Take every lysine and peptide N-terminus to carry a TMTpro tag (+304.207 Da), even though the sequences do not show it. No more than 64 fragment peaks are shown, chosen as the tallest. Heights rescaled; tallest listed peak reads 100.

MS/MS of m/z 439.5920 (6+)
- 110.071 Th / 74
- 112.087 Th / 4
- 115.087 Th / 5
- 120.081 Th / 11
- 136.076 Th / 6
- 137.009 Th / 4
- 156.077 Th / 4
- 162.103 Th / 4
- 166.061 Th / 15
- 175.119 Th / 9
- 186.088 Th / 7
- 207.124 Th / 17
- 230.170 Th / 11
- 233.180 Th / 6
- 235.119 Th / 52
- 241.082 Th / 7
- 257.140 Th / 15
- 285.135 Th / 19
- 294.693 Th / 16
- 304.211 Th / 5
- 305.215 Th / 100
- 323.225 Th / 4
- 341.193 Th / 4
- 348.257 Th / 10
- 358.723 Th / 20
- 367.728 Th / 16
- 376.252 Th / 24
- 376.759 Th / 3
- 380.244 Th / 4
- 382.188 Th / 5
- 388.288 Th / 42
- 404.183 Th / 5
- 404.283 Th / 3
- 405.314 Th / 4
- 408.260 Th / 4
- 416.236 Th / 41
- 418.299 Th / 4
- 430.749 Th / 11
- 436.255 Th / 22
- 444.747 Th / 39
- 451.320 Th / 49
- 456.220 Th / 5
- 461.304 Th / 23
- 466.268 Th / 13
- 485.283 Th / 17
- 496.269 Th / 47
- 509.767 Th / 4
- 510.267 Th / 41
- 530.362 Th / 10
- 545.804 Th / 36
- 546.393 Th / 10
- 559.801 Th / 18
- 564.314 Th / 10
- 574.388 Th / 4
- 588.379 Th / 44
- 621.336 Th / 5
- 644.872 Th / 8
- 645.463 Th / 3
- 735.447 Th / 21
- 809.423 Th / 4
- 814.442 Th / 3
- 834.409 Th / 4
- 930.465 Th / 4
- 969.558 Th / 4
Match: APSRN[+0.9840]GMVLKPHFHK (high)
Mods: deamidation on N5
Elemental formula: C101[13C]21H197N27[15N]6O28S
Share of listed intensity explained: 65%
Protein: Large ribosomal subunit protein eL13 (RPL13, P26373)
Position in protein: 2-16
Fragment ions:
- 110.071 Th / 74 (imm(H))
- 112.087 Th / 4 (imm(R-NH3))
- 115.087 Th / 5 (none)
- 120.081 Th / 11 (imm(F))
- 136.076 Th / 6 (none)
- 137.009 Th / 4 (none)
- 156.077 Th / 4 (none)
- 162.103 Th / 4 (none)
- 166.061 Th / 15 (none)
- 175.119 Th / 9 (none)
- 186.088 Th / 7 (none)
- 207.124 Th / 17 (internal PH-CO)
- 230.170 Th / 11 (none)
- 233.180 Th / 6 (none)
- 235.119 Th / 52 (internal PH)
- 241.082 Th / 7 (none)
- 257.140 Th / 15 (internal HF-CO)
- 285.135 Th / 19 (internal HF)
- 294.693 Th / 16 (y2(2+))
- 304.211 Th / 5 (none)
- 305.215 Th / 100 (intact tag)
- 323.225 Th / 4 (none)
- 341.193 Th / 4 (internal PSR)
- 348.257 Th / 10 (a1)
- 358.723 Th / 20 (b4(2+))
- 367.728 Th / 16 (none)
- 376.252 Th / 24 (b1)
- 376.759 Th / 3 (none)
- 380.244 Th / 4 (none)
- 382.188 Th / 5 (internal PHF)
- 388.288 Th / 42 (none)
- 404.183 Th / 5 (none)
- 404.283 Th / 3 (none)
- 405.314 Th / 4 (none)
- 408.260 Th / 4 (none)
- 416.236 Th / 41 (b5(2+))
- 418.299 Th / 4 (none)
- 430.749 Th / 11 (none)
- 436.255 Th / 22 (none)
- 444.747 Th / 39 (b6(2+))
- 451.320 Th / 49 (y1)
- 456.220 Th / 5 (internal PSRN[+0.9840])
- 461.304 Th / 23 (none)
- 466.268 Th / 13 (none)
- 485.283 Th / 17 (y5(2+))
- 496.269 Th / 47 (none)
- 509.767 Th / 4 (none)
- 510.267 Th / 41 (b7(2+))
- 530.362 Th / 10 (internal KP)
- 545.804 Th / 36 (none)
- 546.393 Th / 10 (internal LK)
- 559.801 Th / 18 (b8(2+))
- 564.314 Th / 10 (none)
- 574.388 Th / 4 (none)
- 588.379 Th / 44 (y2)
- 621.336 Th / 5 (none)
- 644.872 Th / 8 (none)
- 645.463 Th / 3 (internal VLK)
- 735.447 Th / 21 (y3)
- 809.423 Th / 4 (none)
- 814.442 Th / 3 (b5-NH3)
- 834.409 Th / 4 (none)
- 930.465 Th / 4 (none)
- 969.558 Th / 4 (y5)

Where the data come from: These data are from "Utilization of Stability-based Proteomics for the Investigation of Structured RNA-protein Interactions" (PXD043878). Sampled organism(s): Homo sapiens. The sample: strain: LNCaP; material: nuclear lysate. Protein digestion was performed with trypsin. Data were collected with HCD fragmentation on Orbitrap Exploris 480.